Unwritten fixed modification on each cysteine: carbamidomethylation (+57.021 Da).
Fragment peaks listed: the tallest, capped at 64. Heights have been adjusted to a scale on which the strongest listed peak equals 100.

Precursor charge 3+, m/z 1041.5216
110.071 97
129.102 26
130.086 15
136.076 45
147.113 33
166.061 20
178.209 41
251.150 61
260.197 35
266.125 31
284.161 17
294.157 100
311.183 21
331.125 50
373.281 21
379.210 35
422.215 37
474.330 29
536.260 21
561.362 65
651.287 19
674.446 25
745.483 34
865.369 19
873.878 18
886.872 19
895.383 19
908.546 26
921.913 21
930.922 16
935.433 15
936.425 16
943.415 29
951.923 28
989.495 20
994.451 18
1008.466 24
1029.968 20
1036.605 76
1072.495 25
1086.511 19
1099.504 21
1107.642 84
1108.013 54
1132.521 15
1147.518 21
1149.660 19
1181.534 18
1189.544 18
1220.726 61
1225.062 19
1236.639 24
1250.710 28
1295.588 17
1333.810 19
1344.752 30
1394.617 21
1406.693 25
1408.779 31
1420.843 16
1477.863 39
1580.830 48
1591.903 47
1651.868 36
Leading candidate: [Acetyl]-IHQ[Deamidated]NN[Deamidated]GLDTENNHNGSLLAGAYAISTLIK [likely]; else [Acetyl]-IHQN[Deamidated]N[Deamidated]GLDTENNHNGSLLAGAYAISTLIK [unlikely]
The doubt is over which residue is modified.
Measured neutral mass: 3121.543 Da
Interpreted peaks for the first candidate: imm. H 110.071; y1-H2O 129.102; y1-NH3 130.086; imm. Y 136.076; y1 147.113; y2 260.197; y3 373.281; y4 474.330; y5 561.362; y6 674.446; y7 745.483; b16-NH3++ 886.872; b16++ 895.383; y8 908.546; b17-NH3++ 943.415; b17++ 951.923; b18++ 1008.466; y10 1036.605; b20++ 1072.495; b21-NH3++ 1099.504; y11 1107.642; b21++ 1108.013; b22++ 1189.544; y12 1220.726; b23++ 1225.062; y24++ 1236.639; y13 1333.810; y27-H2O++ 1406.693; y14 1420.843; y15 1477.863; y16 1591.903

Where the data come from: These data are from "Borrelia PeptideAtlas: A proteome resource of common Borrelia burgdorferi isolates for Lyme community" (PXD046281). The sample was taken from Borreliella burgdorferi. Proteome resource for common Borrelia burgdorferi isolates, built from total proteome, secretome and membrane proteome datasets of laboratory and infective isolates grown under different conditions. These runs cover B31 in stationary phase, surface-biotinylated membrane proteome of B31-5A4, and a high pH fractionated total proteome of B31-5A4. Recorded for this sample: run type: fraction series; strain: B31-5A4; extract: total proteome, high pH reversed-phase fractionation; fraction: fraction 10.